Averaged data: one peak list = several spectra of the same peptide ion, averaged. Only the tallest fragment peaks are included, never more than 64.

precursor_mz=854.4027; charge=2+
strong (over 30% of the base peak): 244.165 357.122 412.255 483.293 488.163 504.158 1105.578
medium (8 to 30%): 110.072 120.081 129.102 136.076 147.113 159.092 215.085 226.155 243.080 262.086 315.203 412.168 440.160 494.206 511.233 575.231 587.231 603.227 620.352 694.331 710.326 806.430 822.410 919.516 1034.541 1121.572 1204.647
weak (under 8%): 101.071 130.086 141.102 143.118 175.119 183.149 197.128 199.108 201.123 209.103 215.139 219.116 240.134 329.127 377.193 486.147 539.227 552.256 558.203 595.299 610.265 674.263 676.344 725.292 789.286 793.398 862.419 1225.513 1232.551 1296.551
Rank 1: C[Pyro-carbamidomethyl]VNM[Oxidation]VADLWHAPAPK
Confidence: 99%
Modifications: cyclised carbamidomethylation on C1 and oxidation on M4
Monoisotopic mass: 1706.7909 Da
Explained peaks:
* 110.072 = imm H
* 129.102 = y1-H2O
* 130.086 = y1-NH3
* 147.113 = y1
* 159.092 = imm W
* 209.103 = internal-HA
* 215.085 = a2
* 226.155 = y2-H2O
* 240.134 = internal-APA
* 243.080 = b2
* 244.165 = y2
* 262.086 = internal-NM[Oxidation]
* 315.203 = y3
* 329.127 = a3
* 357.122 = b3
* 377.193 = internal-HAPA
* 412.255 = y4
* 440.160 = b4-CH4SO
* 483.293 = y5
* 486.147 = b4-H2O
* 504.158 = b4
* 539.227 = b5-CH4SO
* 552.256 = internal-DLWH
* 575.231 = a5
* 603.227 = b5
* 610.265 = b6-CH4SO
* 620.352 = y6
* 674.263 = b6
* 676.344 = y12++
* 725.292 = b7-CH4SO
* 789.286 = b7
* 806.430 = y7
* 822.410 = prec-CH4SO++
* 919.516 = y8
* 1034.541 = y9
* 1105.578 = y10
* 1204.647 = y11
* 1225.513 = b10
* 1232.551 = b11-CH4SO
* 1296.551 = b11

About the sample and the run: Sampled organism(s): Escherichia coli. The technique used to fragment the peptides was HCD.